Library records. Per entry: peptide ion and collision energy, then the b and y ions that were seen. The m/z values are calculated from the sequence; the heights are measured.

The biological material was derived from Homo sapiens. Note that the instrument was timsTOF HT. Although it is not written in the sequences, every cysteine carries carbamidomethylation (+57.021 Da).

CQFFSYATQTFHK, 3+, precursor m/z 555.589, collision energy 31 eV
284.172 51 y2
289.096 38 b2
381.201 82 y6++
416.719 88 y7++
436.165 33 b3
532.288 62 y4
583.233 37 b4
615.301 81 y10++
660.346 55 y5
670.265 47 b5
761.394 100 y6
832.431 96 y7
904.366 29 b7
995.495 31 y8
1082.526 27 y9

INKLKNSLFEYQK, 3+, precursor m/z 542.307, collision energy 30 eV
356.229 22 b3
438.235 29 y3
469.313 25 b4
567.277 100 y4
699.393 49 y11++
714.346 88 y5
739.904 30 b12++
756.414 32 y12++
798.483 64 b7
827.430 20 y6
914.462 29 y7
1028.505 40 y8
1156.600 23 y9

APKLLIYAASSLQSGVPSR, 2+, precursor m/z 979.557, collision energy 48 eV
262.151 16 y2
359.204 100 y3
458.272 27 y4
515.294 19 y5
523.360 21 b5
602.326 21 y6
636.444 25 b6
730.384 22 y7
843.468 12 y8
870.545 36 b8
930.500 43 y9
941.582 17 b9
1017.532 21 y10
1028.614 12 b10
1088.569 52 y11
1159.607 59 y12
1322.670 12 y13
1435.754 32 y14
1548.838 27 y15
1599.911 11 b16
1661.922 12 y16

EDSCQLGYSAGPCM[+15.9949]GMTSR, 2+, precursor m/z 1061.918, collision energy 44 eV
363.199 26 y3
551.261 39 y5
620.198 28 b5
733.282 40 b6
953.367 49 b8
955.379 23 y8
1012.401 100 y9
1040.399 44 b9
1083.438 44 y10
1111.436 32 b10
1170.470 52 y11

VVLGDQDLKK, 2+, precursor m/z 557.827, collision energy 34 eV
199.144 49 b2
275.208 27 y2
312.228 29 b3
388.292 34 y3
503.319 28 y4
631.377 70 y5
727.362 20 b7
746.404 20 y6
803.426 59 y7
916.510 100 y8
1015.578 22 y9

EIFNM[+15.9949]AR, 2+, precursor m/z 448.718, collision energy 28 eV
246.156 19 y2
393.191 28 y3
507.234 27 y4
654.303 100 y5
767.387 17 y6

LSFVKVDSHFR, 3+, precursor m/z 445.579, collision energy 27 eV
322.187 68 y2
444.738 100 y7++
459.246 50 y3
494.272 74 y8++
546.278 51 y4
611.322 51 y10++
661.305 27 y5
760.374 40 y6
888.469 41 y7
987.537 29 y8

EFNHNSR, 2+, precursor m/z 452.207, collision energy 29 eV
262.151 100 y2
376.194 63 y3
513.253 88 y4
627.296 96 y5
774.364 91 y6

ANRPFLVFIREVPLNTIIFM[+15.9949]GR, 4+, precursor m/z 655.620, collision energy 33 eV
379.176 41 y3
399.735 35 b7++
427.234 27 y7++
526.244 39 y4
586.310 14 b5
639.328 100 y5
672.383 22 b11++
699.394 40 b6
721.917 69 b12++
752.412 39 y6
781.430 32 y13++
798.462 18 b7
826.985 51 b14++
853.460 28 y7
884.007 48 b15++
934.531 68 b16++
945.531 21 b8
967.503 28 y8
991.073 46 b17++

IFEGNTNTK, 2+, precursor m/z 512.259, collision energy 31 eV
248.160 22 y2
261.160 10 b2
362.203 11 y3
463.251 18 y4
561.267 13 b5
577.294 11 y5
634.315 38 y6
763.358 100 y7
910.427 85 y8

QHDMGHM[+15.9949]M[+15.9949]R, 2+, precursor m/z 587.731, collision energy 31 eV
512.192 89 b4
606.249 48 y4
663.270 67 y5
794.311 100 y6
909.338 43 y7

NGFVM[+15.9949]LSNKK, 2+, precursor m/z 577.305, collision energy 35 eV
319.140 48 b3
418.208 52 b4
476.283 78 y4
589.367 100 y5
736.402 92 y6
835.471 67 y7